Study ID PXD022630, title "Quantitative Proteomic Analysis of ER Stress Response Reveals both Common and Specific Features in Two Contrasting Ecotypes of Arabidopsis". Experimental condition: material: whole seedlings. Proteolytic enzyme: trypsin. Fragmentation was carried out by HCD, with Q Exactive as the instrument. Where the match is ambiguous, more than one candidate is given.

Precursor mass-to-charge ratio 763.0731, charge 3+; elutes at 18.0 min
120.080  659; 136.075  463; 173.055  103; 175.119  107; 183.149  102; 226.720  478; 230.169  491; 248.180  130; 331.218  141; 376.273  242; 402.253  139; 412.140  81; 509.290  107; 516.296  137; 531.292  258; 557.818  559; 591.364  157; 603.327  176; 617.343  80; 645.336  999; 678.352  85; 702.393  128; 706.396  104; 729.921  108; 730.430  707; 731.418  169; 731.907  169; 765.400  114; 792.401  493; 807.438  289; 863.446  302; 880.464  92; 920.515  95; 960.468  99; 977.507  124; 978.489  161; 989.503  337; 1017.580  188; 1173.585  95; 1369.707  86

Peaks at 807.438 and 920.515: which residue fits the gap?
Here the gap is 113.077, a match for leucine or isoleucine (L/I) with its residue mass of 113.084.

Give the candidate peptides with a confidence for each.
{"[+229.1629]-SAQSVTADPSPPITDTNK[+229.1629]": "99%"}

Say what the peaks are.
557.818: y8++; 230.169: whole tag; 989.503: b8+; 807.438: y5+; 376.273: y1+; 1017.580: y7+; 603.327: b4+; 591.364: y3+; 516.296: b3+; 702.393: b5+; 977.507: y17-NH3++; 509.290: y7++; 706.396: y4+; 1173.585: b10+; 920.515: y6+

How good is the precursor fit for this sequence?
Theoretical m/z = 763.0776, thus error = -5.9 ppm.

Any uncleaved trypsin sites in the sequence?
It has none.

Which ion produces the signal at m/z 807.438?
You are looking at y5+ at m/z 807.438, which corresponds to the last 5 residues (TDTNK), charge 1+.